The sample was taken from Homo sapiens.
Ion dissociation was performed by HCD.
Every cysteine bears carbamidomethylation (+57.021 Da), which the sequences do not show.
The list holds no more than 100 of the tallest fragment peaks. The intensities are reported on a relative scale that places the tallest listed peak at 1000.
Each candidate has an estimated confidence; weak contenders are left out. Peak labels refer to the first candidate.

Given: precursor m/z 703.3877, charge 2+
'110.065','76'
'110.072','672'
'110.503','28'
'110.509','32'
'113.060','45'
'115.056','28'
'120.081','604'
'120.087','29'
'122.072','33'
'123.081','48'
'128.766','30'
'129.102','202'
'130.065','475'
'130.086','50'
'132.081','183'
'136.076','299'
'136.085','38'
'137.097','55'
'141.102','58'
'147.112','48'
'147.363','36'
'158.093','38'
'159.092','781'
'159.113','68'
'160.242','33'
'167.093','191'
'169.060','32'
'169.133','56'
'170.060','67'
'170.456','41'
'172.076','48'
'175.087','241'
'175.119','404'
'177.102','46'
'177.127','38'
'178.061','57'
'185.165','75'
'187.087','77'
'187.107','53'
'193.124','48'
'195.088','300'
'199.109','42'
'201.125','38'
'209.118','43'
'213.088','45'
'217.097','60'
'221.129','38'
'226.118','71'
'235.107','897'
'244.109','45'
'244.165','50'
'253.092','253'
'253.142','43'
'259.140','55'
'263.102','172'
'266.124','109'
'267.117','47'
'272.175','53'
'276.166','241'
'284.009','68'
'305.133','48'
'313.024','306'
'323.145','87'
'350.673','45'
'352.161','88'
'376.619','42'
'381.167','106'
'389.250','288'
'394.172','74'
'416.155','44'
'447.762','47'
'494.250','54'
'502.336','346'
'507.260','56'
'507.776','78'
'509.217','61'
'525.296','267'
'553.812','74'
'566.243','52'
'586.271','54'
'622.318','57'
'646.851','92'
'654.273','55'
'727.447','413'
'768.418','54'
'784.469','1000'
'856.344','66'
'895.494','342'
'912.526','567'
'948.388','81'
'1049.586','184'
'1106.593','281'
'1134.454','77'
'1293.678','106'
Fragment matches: 175.119 -> y1 +R | 276.166 -> y2 +T | 389.250 -> y3 +L | 502.336 -> y4 +L | 727.447 -> y6 +PQ | 784.469 -> y7 +G | 912.526 -> y8 +Q | 1049.586 -> y9 +H | 525.296 -> y9(2+) | 553.812 -> y10(2+) +G | 646.851 -> y11(2+) +W | 494.250 -> b4 | 158.093 -> y1-NH3 | 259.140 -> y2-NH3 | 895.494 -> y8-NH3 | 447.762 -> y8-H2O(2+) | 272.175 -> a2 | 167.093 -> int(GH-CO) | 195.088 -> int(GH) | 226.118 -> int(PQ) | 244.109 -> int(WG) | 266.124 -> int(HQ) | 323.145 -> int(GHQ) | 381.167 -> int(WGH) | 110.072 -> imm. H | 159.092 -> imm. W
Best match: IWGHQGPQLLTR
Assignment confidence: high, 99%
PTMs: none
Formula: C64H100N20O16
Monoisotopic mass: 1404.7626 Da
Precursor mass error: -1.3 ppm
Intensity explained: 50%
Cleavages seen: 10 of 11
Organism: Homo sapiens
Measured neutral mass: 1404.761 Da
Order not fixed by the main ion series: P7-Q8